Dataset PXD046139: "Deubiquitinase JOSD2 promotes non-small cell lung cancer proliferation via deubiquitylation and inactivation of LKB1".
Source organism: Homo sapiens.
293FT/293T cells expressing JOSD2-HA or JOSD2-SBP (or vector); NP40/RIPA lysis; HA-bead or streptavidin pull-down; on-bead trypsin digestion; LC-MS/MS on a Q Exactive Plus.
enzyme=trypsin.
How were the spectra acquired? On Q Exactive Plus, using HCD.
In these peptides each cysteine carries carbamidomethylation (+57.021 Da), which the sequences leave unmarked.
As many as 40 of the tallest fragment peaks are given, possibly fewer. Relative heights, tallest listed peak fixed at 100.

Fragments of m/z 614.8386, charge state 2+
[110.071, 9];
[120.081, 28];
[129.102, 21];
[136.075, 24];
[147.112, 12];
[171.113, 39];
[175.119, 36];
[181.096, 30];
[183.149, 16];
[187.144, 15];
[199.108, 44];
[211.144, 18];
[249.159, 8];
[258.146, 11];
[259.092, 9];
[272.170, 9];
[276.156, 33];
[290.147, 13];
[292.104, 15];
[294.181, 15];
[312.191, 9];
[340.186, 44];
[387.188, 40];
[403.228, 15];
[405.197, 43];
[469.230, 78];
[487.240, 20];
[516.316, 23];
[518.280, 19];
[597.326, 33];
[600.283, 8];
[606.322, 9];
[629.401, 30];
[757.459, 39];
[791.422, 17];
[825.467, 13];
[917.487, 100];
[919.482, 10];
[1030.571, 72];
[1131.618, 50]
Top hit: PTICQLLIDR - high, 99%
Modifications: only the fixed ones
Calculated monoisotopic mass: 1227.6645 Da
Mass error: -1.5 ppm
Share of listed intensity explained: 49%
Bonds covered: 9 of 9
From protein: Uveal autoantigen with coiled-coil domains and ankyrin repeats (UACA, Q9BZF9)
Residues: 180-189
Taxon: Homo sapiens
Explained peaks:
m/z 171.11: a2
m/z 175.12: y1
m/z 181.10: b2-H2O
m/z 199.11: b2
m/z 290.15: y2
m/z 294.18: b3-H2O
m/z 312.19: b3
m/z 403.23: y3
m/z 516.32: y4
m/z 600.28: b5
m/z 606.32: precursor-NH3(2+)
m/z 629.40: y5
m/z 757.46: y6
m/z 917.49: y7
m/z 1030.57: y8
m/z 1131.62: y9